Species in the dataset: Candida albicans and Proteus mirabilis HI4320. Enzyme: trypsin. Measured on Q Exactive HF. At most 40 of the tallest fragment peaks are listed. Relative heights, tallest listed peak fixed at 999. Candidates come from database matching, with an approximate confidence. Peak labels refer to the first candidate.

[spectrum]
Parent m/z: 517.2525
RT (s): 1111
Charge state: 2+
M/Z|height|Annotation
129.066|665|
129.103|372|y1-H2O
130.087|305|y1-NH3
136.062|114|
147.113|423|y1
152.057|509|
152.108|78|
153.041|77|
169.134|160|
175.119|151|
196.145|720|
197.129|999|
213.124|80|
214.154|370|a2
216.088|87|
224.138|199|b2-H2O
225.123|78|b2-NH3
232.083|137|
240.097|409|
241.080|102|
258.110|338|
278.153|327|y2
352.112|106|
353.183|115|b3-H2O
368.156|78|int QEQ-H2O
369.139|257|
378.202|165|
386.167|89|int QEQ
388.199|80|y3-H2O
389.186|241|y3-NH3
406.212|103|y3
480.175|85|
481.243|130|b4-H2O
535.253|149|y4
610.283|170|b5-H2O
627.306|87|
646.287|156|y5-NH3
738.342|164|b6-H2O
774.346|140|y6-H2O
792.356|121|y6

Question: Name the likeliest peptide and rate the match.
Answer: QIEQEQMK
Match confidence: 99%
Not ruled out: none

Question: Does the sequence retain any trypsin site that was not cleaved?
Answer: No, none.